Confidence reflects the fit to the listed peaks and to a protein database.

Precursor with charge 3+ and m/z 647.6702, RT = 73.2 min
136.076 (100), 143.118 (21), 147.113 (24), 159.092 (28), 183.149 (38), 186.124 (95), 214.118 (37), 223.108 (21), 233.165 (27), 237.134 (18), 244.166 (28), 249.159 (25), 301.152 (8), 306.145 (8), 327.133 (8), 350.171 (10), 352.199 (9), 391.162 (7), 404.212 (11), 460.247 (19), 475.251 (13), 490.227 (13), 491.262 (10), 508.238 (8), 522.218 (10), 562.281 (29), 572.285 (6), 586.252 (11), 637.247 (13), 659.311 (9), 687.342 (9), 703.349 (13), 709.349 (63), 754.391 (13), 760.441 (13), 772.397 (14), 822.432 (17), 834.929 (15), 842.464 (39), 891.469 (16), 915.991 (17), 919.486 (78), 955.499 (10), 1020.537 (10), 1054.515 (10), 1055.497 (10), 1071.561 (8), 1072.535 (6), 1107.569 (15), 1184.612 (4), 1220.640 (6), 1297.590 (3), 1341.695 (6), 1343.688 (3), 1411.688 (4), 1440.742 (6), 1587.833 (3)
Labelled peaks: 147.113 (y1+), 404.212 (y3+), 475.251 (y4+), 562.281 (y5+), 709.349 (y6+), 822.432 (y7+), 919.486 (y8+), 460.247 (y8++), 1020.537 (y9+), 1107.569 (y10+), 1220.640 (y11+), 214.118 (b2+), 301.152 (b3+), 703.349 (b7-H2O+), 186.124 (a2+), 306.145 (int. FSA), 350.171 (int. VSY), 136.076 (imm. Y)
Leading candidate: NVSYVSAISTPIFSAQEK (99%)
Calculated mass: 1939.9891 Da | Mass error: -0.2 ppm | Matched intensity: 52% | Backbone bonds with an ion: 12 of 17 | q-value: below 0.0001 | Protein's organism: Mus musculus | Precursor neutral mass: 1939.989 Da | Order not fixed by the main ion series: N1-V2, Y4-A7, Q16-E17
Probably mixed in: THLYGSLLYYLQIAQRPDEPDTLEAAKK, 5+, precursor 647.54. Ions: 352.199 (b3+), 572.285 (b5+), 659.311 (b6+), 772.397 (b7+)

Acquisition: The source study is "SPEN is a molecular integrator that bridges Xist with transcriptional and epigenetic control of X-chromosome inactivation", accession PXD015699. Source organism: Mus musculus. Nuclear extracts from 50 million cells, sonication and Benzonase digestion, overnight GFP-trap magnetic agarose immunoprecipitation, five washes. Conditions of this sample: material: nuclear extract; extract: GFP-trap immunoprecipitate. Digestion enzyme: trypsin. How were the spectra acquired? On Q Exactive HF-X, using HCD.